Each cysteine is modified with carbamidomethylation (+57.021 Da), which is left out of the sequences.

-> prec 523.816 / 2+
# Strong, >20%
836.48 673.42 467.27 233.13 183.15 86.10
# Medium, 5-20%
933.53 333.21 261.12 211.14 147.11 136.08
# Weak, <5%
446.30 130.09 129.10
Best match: LPYGAVISVK - 99%
Modifications: none
Chemical formula: C50H83N11O13
Calculated mass: 1045.6172 Da
Explained intensity: 100%
Species: Pseudomonas putida
Stretches of unproven order: G4-V6, S8-V9
Annotated peaks:
  86.10 L/I immonium
  129.10 y1-H2O+
  130.09 y1-NH3+
  136.08 Y immonium
  147.11 y1+
  183.15 a2+
  211.14 b2+
  233.13 internal-PY-CO
  261.12 internal-PY
  333.21 y3+
  446.30 y4+
  467.27 y9++
  673.42 y7+
  836.48 y8+
  933.53 y9+

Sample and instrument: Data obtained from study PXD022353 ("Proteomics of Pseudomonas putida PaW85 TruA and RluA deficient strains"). Species sampled: Pseudomonas putida KT2440. Sample conditions: strain: PaW85 (KT2440 isogenic); material: whole cells; genotype: wild type; medium: M9 glucose + casamino acids; time: mid-log phase. Protease for the digest: trypsin. Run on LTQ Orbitrap XL.